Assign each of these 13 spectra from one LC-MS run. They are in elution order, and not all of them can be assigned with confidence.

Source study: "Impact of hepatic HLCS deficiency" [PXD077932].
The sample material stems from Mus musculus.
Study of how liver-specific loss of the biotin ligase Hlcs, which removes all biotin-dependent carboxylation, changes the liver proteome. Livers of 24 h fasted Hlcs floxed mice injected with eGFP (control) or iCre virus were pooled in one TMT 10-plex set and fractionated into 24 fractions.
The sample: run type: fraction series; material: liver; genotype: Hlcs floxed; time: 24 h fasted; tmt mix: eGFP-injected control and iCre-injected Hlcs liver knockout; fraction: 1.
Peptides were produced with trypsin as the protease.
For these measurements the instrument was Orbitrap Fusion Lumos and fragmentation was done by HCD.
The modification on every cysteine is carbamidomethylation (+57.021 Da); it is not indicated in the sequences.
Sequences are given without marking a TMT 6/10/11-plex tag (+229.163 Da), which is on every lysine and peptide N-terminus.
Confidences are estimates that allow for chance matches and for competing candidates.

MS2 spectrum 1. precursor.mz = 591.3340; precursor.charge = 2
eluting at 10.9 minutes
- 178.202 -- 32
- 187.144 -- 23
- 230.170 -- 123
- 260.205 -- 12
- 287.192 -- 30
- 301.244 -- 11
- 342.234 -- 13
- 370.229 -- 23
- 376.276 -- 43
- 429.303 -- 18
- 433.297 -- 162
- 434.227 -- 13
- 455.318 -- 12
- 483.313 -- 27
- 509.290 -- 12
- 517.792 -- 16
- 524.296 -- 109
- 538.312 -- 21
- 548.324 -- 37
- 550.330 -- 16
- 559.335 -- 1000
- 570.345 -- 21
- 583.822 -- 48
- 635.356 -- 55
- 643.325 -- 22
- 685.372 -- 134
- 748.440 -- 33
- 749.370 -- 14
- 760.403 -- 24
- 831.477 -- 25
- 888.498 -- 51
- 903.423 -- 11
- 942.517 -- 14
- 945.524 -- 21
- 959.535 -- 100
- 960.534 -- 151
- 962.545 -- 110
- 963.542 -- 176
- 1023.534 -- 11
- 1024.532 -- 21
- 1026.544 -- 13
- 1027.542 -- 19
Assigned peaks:
y1 376.276
y2 433.297
y3 548.324
y4 635.356
y5 748.440
b1 287.192
b2 434.227
b5 749.370
y6-CH4SO 831.477
b2-CH4SO 370.229
b3-CH4SO 483.313
b4-CH4SO 570.345
b5-CH4SO 685.372
precursor-CH4SO++ 559.335
tag ion 230.170
Peptide call: GM[Oxidation]LSDGK - 90%
Share of listed intensity explained: 62%

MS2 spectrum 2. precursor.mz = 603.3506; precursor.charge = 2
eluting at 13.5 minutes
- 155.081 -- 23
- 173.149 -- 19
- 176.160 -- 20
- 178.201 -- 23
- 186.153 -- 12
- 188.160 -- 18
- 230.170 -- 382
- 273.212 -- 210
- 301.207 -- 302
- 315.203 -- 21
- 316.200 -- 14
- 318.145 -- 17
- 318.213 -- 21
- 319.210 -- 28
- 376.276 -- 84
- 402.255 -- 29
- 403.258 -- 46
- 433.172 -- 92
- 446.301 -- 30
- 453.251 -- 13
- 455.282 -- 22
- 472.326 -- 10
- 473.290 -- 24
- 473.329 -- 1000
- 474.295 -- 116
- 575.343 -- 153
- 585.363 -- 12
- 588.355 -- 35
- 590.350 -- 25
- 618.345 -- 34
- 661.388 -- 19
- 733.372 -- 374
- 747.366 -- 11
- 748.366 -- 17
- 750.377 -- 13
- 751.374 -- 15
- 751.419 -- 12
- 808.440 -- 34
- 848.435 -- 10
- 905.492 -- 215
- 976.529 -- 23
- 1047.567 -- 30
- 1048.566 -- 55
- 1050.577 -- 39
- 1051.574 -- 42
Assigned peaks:
y1 376.276
y2 473.329
y3 588.355
y4 751.419
y5 808.440
y6 905.492
y6++ 453.251
b1 301.207
b3 455.282
b4 618.345
b5 733.372
a1 273.212
a4 590.350
internal-PG 155.081
internal-PGY 318.145
internal-PGYD 433.172
tag ion 230.170
Peptide call: APGYDPK - 99%
Share of listed intensity explained: 77%

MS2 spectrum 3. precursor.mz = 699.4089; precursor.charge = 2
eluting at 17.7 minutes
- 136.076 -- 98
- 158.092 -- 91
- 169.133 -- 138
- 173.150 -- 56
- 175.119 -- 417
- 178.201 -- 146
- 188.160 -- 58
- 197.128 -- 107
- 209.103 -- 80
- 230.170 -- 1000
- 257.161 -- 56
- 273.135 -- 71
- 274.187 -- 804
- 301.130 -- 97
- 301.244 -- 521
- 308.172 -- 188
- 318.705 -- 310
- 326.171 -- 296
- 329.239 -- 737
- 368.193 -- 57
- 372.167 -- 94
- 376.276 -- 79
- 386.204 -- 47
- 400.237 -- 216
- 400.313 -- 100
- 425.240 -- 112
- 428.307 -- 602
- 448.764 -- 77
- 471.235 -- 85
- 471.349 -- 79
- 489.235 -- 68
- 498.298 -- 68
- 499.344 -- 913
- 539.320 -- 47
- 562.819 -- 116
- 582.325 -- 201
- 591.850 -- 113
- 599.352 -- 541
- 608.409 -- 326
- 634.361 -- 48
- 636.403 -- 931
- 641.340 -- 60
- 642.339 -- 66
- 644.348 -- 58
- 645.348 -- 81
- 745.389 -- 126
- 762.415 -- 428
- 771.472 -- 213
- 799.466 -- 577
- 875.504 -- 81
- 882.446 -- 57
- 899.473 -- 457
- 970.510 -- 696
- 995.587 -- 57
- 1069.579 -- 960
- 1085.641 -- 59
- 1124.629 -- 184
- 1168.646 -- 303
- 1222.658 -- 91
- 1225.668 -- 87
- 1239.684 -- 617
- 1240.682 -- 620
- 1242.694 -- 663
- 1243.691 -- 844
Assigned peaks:
y1 175.119
y2 274.187
y5 599.352
y6 762.415
y7 899.473
y8 970.510
y9 1069.579
b1 329.239
b2 428.307
b3 499.344
b4 636.403
b5 799.466
b5++ 400.237
b6++ 448.764
b7 995.587
b7++ 498.298
b8 1124.629
b8++ 562.819
y1-NH3 158.092
y2-NH3 257.161
y3-NH3 386.204
y5-NH3 582.325
y6-NH3 745.389
y7-NH3 882.446
a1 301.244
a2 400.313
a3 471.349
a4 608.409
a5 771.472
internal-PV-CO 169.133
internal-PV 197.128
internal-AH 209.103
internal-HY-CO 273.135
internal-HY 301.130
internal-VAH 308.172
internal-PVE 326.171
internal-AHY 372.167
internal-PVEV 425.240
internal-VAHY 471.235
internal-YPVE 489.235
imm. Y 136.076
tag ion 230.170
Peptide call: VVAHYPVEVR - 99%
Share of listed intensity explained: 74%

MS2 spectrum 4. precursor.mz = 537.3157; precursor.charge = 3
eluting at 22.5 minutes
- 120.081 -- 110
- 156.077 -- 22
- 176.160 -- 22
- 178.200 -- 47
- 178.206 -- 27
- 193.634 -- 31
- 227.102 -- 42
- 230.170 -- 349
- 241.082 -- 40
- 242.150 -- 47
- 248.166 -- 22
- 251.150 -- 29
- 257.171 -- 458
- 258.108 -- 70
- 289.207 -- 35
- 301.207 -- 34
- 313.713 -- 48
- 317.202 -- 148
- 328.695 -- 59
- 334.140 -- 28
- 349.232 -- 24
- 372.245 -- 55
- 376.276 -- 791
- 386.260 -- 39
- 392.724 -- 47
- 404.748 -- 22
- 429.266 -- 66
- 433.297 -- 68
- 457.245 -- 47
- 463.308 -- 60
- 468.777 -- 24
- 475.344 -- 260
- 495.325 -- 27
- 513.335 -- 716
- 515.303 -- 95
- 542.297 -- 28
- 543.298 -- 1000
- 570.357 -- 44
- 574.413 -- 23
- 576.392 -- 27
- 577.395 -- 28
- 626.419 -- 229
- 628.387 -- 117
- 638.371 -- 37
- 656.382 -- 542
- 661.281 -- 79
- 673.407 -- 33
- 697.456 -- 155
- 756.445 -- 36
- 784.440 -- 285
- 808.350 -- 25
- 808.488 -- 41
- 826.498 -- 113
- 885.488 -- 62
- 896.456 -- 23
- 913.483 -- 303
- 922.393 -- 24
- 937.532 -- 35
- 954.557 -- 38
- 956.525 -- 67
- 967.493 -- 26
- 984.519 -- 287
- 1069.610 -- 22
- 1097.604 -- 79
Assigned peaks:
y1 376.276
y2 513.335
y2++ 257.171
y3 626.419
y3++ 313.713
y4 697.456
y4++ 349.232
y5 826.498
y6 954.557
b1 317.202
b3 543.298
b4 656.382
b5 784.440
b6 913.483
b7 984.519
b8 1097.604
y2-H2O 495.325
y5-H2O 808.488
y5-H2O++ 404.748
y6-NH3 937.532
y6-H2O++ 468.777
b4-H2O 638.371
b6-NH3 896.456
b7-NH3 967.493
a1 289.207
a2 386.260
a3 515.303
a4 628.387
a5 756.445
a6 885.488
a7 956.525
a8 1069.610
internal-PE 227.102
internal-IQ 242.150
internal-LH 251.150
internal-QE 258.108
tag ion 230.170
Peptide call: SPEIQEALHK - 99%
Share of listed intensity explained: 83%

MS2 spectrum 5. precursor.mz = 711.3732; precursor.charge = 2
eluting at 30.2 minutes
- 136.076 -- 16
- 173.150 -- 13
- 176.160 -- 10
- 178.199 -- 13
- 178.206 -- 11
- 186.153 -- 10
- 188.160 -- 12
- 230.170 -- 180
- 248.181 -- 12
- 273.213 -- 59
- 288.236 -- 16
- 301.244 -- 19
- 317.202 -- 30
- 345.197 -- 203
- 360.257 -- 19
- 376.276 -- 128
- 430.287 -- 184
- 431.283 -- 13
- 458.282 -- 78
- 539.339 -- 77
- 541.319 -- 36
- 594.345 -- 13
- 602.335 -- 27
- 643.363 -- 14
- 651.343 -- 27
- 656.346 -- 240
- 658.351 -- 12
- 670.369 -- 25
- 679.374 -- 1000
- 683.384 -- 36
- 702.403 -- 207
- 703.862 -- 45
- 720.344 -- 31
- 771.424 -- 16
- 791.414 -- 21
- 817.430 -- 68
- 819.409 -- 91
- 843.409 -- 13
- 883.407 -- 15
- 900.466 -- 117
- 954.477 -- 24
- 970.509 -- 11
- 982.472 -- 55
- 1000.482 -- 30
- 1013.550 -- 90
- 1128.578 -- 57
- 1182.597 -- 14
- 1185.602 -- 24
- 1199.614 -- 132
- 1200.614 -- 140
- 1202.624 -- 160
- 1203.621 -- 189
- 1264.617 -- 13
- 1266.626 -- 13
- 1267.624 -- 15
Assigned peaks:
y1 376.276
y2 539.339
y3 702.403
y4 817.430
b1 345.197
b2 458.282
b4 720.344
b5 883.407
y5-CH4SO 900.466
y6-CH4SO 1013.550
b3-CH4SO 541.319
b4-CH4SO 656.346
b5-CH4SO 819.409
b6-CH4SO 982.472
a1 317.202
a2 430.287
precursor-CH4SO++ 679.374
imm. Y 136.076
tag ion 230.170
Peptide call: DIM[Oxidation]DYYK - 99%
Share of listed intensity explained: 69%

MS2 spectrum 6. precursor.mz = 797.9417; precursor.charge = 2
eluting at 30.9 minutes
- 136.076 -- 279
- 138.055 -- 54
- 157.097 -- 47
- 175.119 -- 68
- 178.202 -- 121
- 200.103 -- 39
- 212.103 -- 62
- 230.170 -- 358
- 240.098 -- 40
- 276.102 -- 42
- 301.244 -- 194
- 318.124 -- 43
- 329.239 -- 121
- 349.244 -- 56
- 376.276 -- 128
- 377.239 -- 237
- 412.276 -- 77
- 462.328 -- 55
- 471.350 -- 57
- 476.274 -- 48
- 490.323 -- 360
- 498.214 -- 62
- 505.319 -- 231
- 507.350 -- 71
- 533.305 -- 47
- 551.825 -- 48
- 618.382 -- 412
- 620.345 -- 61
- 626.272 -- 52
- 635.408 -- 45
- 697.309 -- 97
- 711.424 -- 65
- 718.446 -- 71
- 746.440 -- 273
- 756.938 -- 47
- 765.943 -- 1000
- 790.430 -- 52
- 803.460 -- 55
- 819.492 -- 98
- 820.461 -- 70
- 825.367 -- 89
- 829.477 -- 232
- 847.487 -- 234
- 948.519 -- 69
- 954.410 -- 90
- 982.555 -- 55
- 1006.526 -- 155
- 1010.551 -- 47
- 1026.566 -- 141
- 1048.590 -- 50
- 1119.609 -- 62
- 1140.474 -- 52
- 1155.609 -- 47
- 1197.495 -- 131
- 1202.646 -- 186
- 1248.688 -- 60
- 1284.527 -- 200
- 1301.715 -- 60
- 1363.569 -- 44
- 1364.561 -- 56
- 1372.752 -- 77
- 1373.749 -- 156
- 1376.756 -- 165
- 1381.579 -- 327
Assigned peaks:
y1 376.276
y2 505.319
y3 620.345
y5 820.461
y7 1006.526
y8 1119.609
b1 329.239
b2 476.274
y9-CH4SO 1202.646
b2-CH4SO 412.276
b5-CH4SO 711.424
b8-CH4SO 1026.566
b9-CH4SO 1155.609
a1 301.244
precursor-CH4SO++ 765.943
tag ion 230.170
Peptide call: VM[Oxidation]IGESIDEK - 90%
Share of listed intensity explained: 36%

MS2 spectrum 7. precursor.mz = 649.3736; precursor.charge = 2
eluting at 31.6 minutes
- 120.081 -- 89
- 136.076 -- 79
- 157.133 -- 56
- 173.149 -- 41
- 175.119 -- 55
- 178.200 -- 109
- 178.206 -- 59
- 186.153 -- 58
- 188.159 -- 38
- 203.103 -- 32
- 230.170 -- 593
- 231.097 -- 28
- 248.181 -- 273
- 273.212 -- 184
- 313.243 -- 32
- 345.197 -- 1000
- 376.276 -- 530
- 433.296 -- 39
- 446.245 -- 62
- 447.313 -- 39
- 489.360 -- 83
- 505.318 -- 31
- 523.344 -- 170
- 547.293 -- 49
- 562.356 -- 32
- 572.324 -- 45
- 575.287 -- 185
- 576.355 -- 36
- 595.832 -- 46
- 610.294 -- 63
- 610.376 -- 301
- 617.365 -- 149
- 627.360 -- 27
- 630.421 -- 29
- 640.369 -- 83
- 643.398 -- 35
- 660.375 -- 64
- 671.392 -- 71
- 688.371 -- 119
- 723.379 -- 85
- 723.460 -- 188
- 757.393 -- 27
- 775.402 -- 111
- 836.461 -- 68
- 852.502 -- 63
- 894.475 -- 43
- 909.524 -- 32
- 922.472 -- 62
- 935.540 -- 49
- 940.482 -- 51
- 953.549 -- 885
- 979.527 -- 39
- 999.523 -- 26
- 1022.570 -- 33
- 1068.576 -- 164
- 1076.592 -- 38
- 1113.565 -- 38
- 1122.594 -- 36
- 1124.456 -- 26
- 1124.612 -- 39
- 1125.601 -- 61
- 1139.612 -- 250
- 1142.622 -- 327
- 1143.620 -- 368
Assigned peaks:
y1 376.276
y2 523.344
y4 723.460
y5 852.502
y6 953.549
b1 345.197
b2 446.245
b3 575.287
b5 775.402
b6 922.472
y6-H2O 935.540
b5-H2O 757.393
a3 547.293
a6 894.475
precursor-H2O++ 640.369
internal-TE-CO 203.103
internal-TE 231.097
imm. F 120.081
tag ion 230.170
Peptide call: DTESLFK - 50%; alternatively DTELSFK - 40%

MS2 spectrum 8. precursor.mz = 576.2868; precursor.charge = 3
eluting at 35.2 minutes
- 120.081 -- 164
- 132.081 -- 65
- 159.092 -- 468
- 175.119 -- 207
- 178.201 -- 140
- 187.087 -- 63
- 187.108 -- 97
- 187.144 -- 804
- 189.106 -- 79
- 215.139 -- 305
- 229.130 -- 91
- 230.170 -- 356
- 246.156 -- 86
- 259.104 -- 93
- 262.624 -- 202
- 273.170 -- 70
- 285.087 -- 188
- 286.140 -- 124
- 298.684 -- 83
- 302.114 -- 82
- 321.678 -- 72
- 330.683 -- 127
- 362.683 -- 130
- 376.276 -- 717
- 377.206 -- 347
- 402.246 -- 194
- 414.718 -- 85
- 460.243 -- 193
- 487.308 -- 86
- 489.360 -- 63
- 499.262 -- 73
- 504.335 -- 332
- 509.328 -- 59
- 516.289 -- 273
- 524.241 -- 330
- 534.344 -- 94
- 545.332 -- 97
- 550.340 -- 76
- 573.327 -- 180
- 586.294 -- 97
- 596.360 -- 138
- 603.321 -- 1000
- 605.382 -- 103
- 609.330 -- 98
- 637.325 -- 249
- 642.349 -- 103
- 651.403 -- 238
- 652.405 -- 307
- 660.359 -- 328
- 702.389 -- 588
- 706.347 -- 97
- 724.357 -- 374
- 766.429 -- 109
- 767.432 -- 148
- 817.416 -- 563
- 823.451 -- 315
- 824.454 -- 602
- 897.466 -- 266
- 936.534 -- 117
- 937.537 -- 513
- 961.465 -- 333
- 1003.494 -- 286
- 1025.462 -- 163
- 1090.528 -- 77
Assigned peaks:
y1 175.119
y2 246.156
y4 402.246
y5 516.289
y6 603.321
y7 702.389
y8 817.416
y9 1003.494
y10 1090.528
b1 377.206
b2 524.241
b3 637.325
b4 724.357
b6 1025.462
y2-NH3 229.130
y5-NH3 499.262
y6-NH3 586.294
b2-CH4SO 460.243
b3-CH4SO 573.327
b4-CH4SO 660.359
b4-H2O 706.347
b6-CH4SO 961.465
a3 609.330
internal-SNG 259.104
imm. W 159.092
tag ion 230.170
Peptide call: M[Oxidation]M[Oxidation]LSWDVSNGVAR - 99%
Share of listed intensity explained: 49%

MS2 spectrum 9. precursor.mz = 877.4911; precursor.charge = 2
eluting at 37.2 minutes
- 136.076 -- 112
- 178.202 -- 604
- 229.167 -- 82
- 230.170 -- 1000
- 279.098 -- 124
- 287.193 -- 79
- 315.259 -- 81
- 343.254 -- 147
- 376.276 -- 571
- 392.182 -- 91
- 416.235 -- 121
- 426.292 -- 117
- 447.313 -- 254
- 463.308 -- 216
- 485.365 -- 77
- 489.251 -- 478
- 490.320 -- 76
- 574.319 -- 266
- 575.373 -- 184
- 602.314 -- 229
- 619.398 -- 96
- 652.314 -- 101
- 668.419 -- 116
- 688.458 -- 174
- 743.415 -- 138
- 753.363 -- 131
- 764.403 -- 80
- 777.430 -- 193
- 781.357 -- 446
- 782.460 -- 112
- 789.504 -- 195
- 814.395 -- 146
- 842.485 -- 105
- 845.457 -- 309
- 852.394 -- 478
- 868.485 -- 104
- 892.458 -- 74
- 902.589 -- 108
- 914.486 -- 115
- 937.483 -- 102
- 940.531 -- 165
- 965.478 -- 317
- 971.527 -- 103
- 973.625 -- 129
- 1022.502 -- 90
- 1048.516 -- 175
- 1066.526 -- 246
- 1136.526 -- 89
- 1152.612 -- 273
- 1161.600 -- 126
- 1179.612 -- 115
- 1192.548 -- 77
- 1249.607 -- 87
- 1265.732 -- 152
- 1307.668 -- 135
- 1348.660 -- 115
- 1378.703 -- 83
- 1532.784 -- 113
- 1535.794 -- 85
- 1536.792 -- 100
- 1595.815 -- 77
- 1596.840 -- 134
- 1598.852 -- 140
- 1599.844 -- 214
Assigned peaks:
y1 376.276
y2 447.313
y3 575.373
y4 688.458
y5 789.504
y6 902.589
y7 973.625
y9 1265.732
b1 287.193
b3 489.251
b4 652.314
b5 781.357
b6 852.394
b7 965.478
b8 1066.526
b9 1179.612
b10 1307.668
b11 1378.703
b8-H2O 1048.516
b9-H2O 1161.600
a5 753.363
a7 937.483
precursor-H2O++ 868.485
internal-DY 279.098
imm. Y 136.076
tag ion 230.170
Peptide call: GSDYEALTLQAK - 99%
Share of listed intensity explained: 53%

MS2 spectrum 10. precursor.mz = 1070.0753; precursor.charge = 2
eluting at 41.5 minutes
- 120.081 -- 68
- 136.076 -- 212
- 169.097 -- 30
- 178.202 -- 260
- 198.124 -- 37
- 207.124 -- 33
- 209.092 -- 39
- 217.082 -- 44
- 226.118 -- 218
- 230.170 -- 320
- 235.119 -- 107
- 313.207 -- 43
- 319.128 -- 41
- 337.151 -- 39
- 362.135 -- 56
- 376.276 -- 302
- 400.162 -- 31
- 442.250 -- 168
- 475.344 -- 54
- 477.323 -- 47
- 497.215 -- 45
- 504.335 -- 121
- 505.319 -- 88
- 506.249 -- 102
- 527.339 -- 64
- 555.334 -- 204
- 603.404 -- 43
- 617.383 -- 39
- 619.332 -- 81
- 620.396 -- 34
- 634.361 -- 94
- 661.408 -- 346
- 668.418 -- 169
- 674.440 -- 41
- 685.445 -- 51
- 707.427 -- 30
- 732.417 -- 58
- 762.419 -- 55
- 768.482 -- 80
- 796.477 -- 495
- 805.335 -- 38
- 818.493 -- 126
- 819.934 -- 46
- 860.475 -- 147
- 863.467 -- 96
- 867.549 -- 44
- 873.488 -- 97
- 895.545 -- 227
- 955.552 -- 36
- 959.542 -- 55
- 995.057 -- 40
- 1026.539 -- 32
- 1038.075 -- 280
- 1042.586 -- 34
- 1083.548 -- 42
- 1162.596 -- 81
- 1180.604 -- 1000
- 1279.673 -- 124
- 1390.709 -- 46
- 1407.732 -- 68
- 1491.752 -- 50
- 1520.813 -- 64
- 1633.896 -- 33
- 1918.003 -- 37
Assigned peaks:
y1 376.276
y2 505.319
y3 634.361
y4 762.419
y5 863.467
y6 1026.539
y7 1083.548
y8 1180.604
y9 1279.673
y10 1407.732
y11 1520.813
y12 1633.896
b2 506.249
b3 619.332
b4 732.417
b5 860.475
b6 959.542
y8-H2O 1162.596
y10-NH3 1390.709
b2-CH4SO 442.250
b3-CH4SO 555.334
b4-CH4SO 668.418
b5-CH4SO 796.477
b6-CH4SO 895.545
precursor-CH4SO++ 1038.075
imm. Y 136.076
tag ion 230.170
Peptide call: M[Oxidation]EIIQVPGYTQEEK - 99%
Share of listed intensity explained: 64%

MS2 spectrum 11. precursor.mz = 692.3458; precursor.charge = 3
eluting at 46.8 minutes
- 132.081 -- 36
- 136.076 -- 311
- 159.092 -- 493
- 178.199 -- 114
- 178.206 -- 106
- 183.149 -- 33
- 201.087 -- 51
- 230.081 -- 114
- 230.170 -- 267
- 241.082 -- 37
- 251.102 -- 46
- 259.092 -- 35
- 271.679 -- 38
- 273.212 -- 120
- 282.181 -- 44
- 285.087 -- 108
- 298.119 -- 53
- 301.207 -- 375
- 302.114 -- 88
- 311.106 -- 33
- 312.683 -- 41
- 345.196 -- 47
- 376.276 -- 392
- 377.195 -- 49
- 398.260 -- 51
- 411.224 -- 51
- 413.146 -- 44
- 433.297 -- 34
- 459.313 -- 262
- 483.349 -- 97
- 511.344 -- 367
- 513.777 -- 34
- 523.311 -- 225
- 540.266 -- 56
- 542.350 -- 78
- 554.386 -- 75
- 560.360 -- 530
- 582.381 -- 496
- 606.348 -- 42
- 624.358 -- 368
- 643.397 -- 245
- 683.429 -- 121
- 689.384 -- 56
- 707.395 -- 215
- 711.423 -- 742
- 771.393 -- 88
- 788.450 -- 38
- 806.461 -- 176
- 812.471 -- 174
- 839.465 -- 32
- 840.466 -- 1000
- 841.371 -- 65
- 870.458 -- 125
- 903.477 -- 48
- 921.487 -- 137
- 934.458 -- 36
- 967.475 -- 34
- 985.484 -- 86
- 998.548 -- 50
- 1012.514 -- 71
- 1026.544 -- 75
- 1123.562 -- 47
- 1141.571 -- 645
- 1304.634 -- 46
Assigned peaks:
y1 376.276
y2 523.311
y3 624.358
y3++ 312.683
y4 771.393
y5 934.458
b1 301.207
b2 398.260
b3 511.344
b4 582.381
b5 711.423
b6 840.466
b7 1026.544
b8 1141.571
b9 1304.634
y2-CH4SO 459.313
y3-CH4SO 560.360
y3-H2O 606.348
y4-CH4SO 707.395
y4-H2O++ 377.195
y5-CH4SO 870.458
y6-CH4SO 985.484
b8-H2O 1123.562
a1 273.212
a3 483.349
a4 554.386
a5 683.429
a6 812.471
a7 998.548
internal-AE 201.087
internal-EE-H2O 241.082
internal-EE 259.092
internal-PLA 282.181
internal-WD 302.114
internal-YM[Oxidation] 311.106
internal-PLAE 411.224
internal-PLAEE 540.266
imm. Y 136.076
imm. W 159.092
tag ion 230.170
Peptide call: APLAEEWDYM[Oxidation]TM[Oxidation]K - 99%
Share of listed intensity explained: 82%

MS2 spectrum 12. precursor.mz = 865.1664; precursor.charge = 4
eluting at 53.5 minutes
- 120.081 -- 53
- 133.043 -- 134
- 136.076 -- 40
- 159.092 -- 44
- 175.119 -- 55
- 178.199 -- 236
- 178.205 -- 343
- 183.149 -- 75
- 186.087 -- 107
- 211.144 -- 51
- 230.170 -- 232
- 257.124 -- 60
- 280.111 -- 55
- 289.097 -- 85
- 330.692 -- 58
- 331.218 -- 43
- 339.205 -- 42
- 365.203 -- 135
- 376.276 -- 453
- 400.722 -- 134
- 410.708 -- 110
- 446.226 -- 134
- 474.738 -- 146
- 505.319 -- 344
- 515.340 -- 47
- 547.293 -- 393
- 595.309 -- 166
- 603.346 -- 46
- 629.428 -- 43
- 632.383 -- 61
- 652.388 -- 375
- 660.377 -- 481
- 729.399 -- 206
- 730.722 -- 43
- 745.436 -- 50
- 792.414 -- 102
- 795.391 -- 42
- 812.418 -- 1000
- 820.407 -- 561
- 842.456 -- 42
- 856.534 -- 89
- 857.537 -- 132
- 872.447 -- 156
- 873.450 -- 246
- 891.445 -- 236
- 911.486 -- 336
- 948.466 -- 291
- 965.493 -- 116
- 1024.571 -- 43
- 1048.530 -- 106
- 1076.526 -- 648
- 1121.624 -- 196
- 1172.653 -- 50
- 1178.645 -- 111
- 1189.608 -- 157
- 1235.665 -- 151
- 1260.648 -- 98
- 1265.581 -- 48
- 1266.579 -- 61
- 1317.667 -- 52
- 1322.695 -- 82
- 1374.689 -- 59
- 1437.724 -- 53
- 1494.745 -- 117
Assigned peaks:
y1 376.276
y2 505.319
y3 652.388
y4 812.418
y5 911.486
y6 1024.571
y7 1121.624
y8 1178.645
y9 1235.665
y10 1322.695
y11 1437.724
y12 1494.745
b3 547.293
b4 660.377
b5 820.407
b6 891.445
b7 948.466
b8 1076.526
b9 1189.608
b10 1260.648
b11 1317.667
b12 1374.689
y4-NH3 795.391
a4 632.383
a5 792.414
a8 1048.530
internal-PL-CO 183.149
internal-GQ 186.087
internal-PL 211.144
internal-AGQ 257.124
internal-CQ 289.097
imm. F 120.081
imm. C(cam) 133.043
tag ion 230.170
Peptide call: STELCAGQLAGGVDSCQGDSGGPLVCFEK - 99%
Share of listed intensity explained: 70%

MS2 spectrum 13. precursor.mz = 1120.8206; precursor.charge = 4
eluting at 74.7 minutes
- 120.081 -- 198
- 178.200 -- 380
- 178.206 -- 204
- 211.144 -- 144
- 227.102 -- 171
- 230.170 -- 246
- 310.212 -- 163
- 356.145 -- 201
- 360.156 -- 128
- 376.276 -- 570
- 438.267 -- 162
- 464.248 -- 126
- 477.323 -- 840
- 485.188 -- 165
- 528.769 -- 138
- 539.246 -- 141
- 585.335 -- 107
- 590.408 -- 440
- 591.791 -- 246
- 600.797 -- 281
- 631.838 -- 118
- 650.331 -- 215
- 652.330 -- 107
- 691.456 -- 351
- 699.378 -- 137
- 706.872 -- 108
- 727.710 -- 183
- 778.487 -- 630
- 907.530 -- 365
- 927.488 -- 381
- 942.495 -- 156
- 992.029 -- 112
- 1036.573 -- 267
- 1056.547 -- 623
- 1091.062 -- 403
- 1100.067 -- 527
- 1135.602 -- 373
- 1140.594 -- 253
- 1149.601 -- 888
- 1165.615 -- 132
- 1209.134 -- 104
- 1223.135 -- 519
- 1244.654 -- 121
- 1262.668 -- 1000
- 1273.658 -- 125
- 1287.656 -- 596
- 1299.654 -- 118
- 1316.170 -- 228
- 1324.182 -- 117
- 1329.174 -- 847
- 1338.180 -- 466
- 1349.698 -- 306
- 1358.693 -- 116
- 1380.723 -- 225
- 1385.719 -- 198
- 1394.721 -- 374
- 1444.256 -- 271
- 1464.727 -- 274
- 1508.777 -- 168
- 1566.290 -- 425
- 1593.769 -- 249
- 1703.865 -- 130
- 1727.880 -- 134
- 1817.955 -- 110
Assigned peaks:
y1 376.276
y2 477.323
y3 590.408
y4 691.456
y5 778.487
y6 907.530
y7 1036.573
y8 1165.615
y9 1262.668
y9++ 631.838
y10 1349.698
y11 1464.727
y12 1593.769
b2 438.267
b3 585.335
b4 699.378
b6 927.488
b6++ 464.248
b7++ 528.769
b9++ 600.797
b10 1299.654
b10++ 650.331
b11++ 706.872
b14 1727.880
b15++ 942.495
b16++ 992.029
b18++ 1100.067
b19++ 1149.601
b20++ 1223.135
b21++ 1287.656
b22++ 1338.180
b23++ 1394.721
b24++ 1444.256
b25++ 1508.777
b26++ 1566.290
y9-H2O 1244.654
y29-H2O++ 1703.865
b9-H2O++ 591.791
b18-H2O++ 1091.062
b19-H2O++ 1140.594
b22-H2O++ 1329.174
b23-H2O++ 1385.719
internal-PE 227.102
internal-PEE 356.145
internal-PEEE 485.188
imm. F 120.081
tag ion 230.170
Peptide call: AHFNLDESGVLSLDRVESVFETLVEDSPEEESTLTK - 99%
Share of listed intensity explained: 81%